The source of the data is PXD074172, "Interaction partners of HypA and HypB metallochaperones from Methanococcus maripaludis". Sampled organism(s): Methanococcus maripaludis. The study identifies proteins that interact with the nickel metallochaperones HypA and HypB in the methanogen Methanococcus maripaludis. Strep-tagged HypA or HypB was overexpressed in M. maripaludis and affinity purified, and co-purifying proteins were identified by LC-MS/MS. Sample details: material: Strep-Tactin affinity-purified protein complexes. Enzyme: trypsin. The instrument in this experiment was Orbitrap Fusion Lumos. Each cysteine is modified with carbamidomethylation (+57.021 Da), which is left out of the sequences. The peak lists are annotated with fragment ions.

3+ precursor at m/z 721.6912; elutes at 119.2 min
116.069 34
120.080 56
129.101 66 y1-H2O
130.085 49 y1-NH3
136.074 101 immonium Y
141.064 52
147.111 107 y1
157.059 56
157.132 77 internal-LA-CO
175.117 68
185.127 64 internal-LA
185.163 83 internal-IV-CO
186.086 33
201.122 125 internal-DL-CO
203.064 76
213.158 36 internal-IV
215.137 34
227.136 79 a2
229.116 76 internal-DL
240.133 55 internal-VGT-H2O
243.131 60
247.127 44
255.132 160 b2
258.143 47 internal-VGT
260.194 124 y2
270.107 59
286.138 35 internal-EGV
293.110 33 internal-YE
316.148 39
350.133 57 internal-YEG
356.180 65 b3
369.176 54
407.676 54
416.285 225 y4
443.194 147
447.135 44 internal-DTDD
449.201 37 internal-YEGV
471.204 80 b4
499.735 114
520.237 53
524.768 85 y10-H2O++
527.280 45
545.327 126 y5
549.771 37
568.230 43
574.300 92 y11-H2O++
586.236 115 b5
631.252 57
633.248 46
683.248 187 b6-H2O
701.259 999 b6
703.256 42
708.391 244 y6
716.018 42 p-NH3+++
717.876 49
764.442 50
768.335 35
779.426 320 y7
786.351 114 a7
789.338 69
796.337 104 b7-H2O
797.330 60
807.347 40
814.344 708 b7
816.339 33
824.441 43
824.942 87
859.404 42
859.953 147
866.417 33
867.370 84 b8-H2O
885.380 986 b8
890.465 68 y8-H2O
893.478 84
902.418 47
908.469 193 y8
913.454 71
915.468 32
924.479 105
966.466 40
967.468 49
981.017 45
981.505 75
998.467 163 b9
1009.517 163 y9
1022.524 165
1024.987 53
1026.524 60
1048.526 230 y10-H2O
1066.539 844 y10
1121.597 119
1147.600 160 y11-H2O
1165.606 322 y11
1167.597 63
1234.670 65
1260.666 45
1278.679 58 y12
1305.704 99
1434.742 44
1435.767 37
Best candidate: (+26)-LDTDDDLAIVGTEAYEGVIK
Estimated confidence: 80%
Neutral mass: 2162.052 Da